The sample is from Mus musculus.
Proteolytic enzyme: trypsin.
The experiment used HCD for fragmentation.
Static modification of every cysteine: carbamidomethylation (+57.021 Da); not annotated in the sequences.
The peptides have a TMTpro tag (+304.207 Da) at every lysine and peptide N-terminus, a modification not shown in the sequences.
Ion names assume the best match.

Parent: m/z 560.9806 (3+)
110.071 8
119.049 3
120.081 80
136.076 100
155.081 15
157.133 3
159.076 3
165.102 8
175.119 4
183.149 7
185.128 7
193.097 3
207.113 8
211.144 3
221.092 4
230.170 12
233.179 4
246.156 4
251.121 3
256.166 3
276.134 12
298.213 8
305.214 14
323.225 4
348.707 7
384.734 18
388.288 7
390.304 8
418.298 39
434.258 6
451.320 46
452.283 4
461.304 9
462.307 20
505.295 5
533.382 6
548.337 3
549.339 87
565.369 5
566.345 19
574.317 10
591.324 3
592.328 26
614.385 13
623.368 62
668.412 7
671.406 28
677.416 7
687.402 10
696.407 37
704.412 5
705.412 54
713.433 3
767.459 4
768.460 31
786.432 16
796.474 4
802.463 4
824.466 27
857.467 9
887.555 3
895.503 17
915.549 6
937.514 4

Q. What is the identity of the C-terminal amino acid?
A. K, lysine.

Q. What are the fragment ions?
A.
* 136.076 = immonium Y
* 549.339 = b2
* 120.081 = immonium F
* 623.368 = y3
* 451.320 = y1
* 418.298 = b1
* 696.407 = b3
* 824.466 = b4
* 566.345 = y2
* 895.503 = b5
* 786.432 = y4
* 305.214 = intact tag
* 276.134 = int. FQ
* 857.467 = y5
* 390.304 = a1
* 668.412 = a3
* 796.474 = a4
* 221.092 = int. YG
* 548.337 = y2-H2O
* 193.097 = int. YG-CO

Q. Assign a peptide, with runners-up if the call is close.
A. IMFQAYGDK (confident)

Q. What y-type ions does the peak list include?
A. y1, y2, y3, y4 and y5.

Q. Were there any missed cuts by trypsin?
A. Missed cleavages: none.